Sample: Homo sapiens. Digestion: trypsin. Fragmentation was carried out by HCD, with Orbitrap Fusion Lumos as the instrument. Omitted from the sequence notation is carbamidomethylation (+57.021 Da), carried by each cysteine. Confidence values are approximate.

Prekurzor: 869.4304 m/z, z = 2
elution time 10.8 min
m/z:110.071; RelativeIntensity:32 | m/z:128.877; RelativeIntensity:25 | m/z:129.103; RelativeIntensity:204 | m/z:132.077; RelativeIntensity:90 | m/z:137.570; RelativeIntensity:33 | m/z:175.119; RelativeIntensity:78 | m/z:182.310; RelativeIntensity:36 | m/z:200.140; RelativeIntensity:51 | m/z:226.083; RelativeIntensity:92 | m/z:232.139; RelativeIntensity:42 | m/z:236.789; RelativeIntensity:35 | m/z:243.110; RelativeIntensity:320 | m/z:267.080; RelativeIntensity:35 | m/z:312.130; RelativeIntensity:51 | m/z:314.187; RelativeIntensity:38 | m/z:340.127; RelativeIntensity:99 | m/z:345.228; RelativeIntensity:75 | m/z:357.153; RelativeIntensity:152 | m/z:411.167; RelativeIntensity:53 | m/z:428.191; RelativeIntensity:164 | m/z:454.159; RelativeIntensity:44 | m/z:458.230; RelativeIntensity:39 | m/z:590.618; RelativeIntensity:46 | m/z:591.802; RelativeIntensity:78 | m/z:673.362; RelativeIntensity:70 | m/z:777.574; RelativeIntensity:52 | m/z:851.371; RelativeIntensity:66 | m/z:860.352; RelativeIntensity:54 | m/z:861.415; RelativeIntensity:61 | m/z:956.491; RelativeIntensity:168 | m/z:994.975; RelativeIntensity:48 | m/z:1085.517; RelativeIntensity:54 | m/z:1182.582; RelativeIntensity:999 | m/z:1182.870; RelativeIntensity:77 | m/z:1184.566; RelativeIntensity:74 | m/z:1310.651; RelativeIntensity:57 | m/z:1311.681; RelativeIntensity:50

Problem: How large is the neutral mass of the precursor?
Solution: 1736.846 Da, the result of (m/z minus 1.00728) times 2.

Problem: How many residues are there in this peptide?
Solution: The peptide has 16 residues.

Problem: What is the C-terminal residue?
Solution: Arginine, i.e. R.

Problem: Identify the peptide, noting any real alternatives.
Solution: NQNAKPEGPEQAELGR
Match confidence: 0.99

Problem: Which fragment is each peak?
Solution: 175.12 y1 | 200.14 AK internal | 226.08 b2-NH3 | 232.14 y2 | 243.11 b2 | 340.13 b3-NH3 | 345.23 y3 | 357.15 b3 | 411.17 b4-NH3 | 428.19 b4 | 591.80 y11++ | 673.36 y6 | 956.49 y9 | 1085.52 y10 | 1182.58 y11 | 1310.65 y12